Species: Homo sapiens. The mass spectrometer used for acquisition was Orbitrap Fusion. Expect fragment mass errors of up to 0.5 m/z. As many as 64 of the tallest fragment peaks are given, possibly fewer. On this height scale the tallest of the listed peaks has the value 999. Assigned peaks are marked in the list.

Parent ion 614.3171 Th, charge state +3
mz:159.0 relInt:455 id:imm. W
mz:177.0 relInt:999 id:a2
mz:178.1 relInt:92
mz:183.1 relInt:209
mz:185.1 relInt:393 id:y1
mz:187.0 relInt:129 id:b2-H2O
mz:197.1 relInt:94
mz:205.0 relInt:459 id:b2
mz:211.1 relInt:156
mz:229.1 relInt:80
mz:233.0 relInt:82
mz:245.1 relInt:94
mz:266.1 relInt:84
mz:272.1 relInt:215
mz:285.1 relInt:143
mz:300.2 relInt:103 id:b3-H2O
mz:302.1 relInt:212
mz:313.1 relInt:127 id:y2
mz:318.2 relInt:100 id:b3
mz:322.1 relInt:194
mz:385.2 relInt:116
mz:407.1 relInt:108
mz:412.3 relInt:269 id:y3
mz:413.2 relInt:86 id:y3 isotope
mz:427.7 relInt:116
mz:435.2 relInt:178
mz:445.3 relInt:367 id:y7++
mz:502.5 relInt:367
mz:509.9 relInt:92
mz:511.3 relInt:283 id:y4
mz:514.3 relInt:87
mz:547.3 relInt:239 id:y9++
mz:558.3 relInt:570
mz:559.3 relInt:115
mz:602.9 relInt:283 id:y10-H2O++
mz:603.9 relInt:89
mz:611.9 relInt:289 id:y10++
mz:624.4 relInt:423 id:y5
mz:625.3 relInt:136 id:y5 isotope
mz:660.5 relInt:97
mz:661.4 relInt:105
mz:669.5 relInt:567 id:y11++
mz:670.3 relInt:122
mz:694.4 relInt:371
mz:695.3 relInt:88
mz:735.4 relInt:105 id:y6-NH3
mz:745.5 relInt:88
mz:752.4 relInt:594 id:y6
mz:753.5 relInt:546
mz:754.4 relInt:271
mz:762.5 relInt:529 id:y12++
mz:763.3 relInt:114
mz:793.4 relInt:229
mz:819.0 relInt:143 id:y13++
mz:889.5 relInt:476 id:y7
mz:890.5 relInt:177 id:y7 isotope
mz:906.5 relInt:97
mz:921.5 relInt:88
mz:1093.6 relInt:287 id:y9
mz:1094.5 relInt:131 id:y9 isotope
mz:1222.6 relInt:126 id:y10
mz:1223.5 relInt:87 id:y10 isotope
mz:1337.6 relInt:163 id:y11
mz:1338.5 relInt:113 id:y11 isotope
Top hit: GFLWDEGFHQLVVQR[Label:13C(6)15N(4)] (99%)
PTMs: a heavy SILAC label on R15 | Elemental formula: C80[13C]6H123N19[15N]4O22 | Theoretical neutral mass: 1839.9296 Da | Precursor error: -0.1 ppm | Explained intensity: 60% | Bond coverage: 12 of 14 | Protein: Mannosyl-oligosaccharide glucosidase (MOGS, Q13724) | Organism: Homo sapiens | Observed mass: 1839.929 Da | Order not fixed by the main ion series: G1-F2, G7-F8